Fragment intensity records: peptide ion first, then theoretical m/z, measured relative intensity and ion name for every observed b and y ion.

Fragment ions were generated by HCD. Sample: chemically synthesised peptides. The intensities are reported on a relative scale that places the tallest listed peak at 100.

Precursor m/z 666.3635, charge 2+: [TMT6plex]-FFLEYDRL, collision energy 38
[132.1019,5] [y1]
[288.2030,100] [y2]
[377.2386,53] [b1]
[403.2299,4] [y3]
[524.3070,46] [b2]
[566.2933,27] [y4]
[600.8162,14] [b7 2+]
[637.3911,38] [b3]
[695.3359,12] [y5]
[766.4337,58] [b4]
[808.4199,10] [y6]
[929.4970,8] [b5]
[955.4883,16] [y7]
[1044.5239,28] [b6]

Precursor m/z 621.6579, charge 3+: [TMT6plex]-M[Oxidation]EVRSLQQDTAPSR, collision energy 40
[175.1190,53] [y1]
[262.1510,4] [y2]
[359.2037,29] [y3]
[377.2056,2] [b1]
[381.2125,2] [b4 2+]
[430.2408,18] [y4]
[506.2482,8] [b2]
[531.2885,100] [y5]
[545.2999,2] [b7 2+]
[605.3166,2] [b3]
[629.8286,4] [y11 2+]
[646.3155,22] [y6]
[666.8426,8] [b9 2+]
[679.3628,41] [y12 2+]
[717.3665,4] [b10 2+]
[743.8840,22] [y13 2+]
[752.8850,4] [b11 2+]
[774.3741,24] [y7]
[902.4326,14] [y8]
[1015.5167,10] [y9]
[1102.5487,16] [y10]

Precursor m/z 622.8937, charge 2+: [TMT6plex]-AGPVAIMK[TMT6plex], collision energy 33
[301.2073,100] [b1]
[358.2288,68] [b2]
[376.2757,55] [y1]
[444.2829,3] [y6 2+]
[455.2816,3] [b3]
[507.3162,60] [y2]
[554.3500,32] [b4]
[620.4003,34] [y3]
[625.3871,44] [b5]
[691.4374,33] [y4]
[738.4711,26] [b6]
[790.5058,4] [y5]
[869.5116,12] [b7]
[887.5586,26] [y6]
[944.5800,37] [y7]

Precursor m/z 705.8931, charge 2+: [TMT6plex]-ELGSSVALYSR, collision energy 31
[175.1190,48] [y1]
[262.1510,6] [y2]
[359.2128,100] [b1]
[425.2143,8] [y3]
[472.2969,49] [b2]
[529.3184,9] [b3]
[538.2984,7] [y4]
[609.3355,9] [y5]
[616.3503,16] [b4]
[703.3824,26] [b5]
[708.4039,9] [y6]
[795.4359,7] [y7]
[802.4508,38] [b6]
[873.4879,80] [b7]
[882.4680,10] [y8]
[939.4894,71] [y9]
[986.5720,81] [b8]
[1052.5735,98] [y10]
[1149.6353,20] [b9]
[1236.6674,20] [b10]

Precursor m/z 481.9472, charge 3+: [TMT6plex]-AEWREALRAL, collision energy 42
[132.1019,23] [y1]
[203.1390,11] [y2]
[301.2073,44] [b1]
[359.2401,17] [y3]
[386.7188,15] [b4 2+]
[430.2499,100] [b2]
[472.3242,15] [y4]
[486.7587,30] [b6 2+]
[507.7958,38] [y8 2+]
[543.3007,13] [b7 2+]
[572.3171,6] [y9 2+]
[616.3292,16] [b3]
[672.4039,37] [y6]
[901.4730,2] [b5]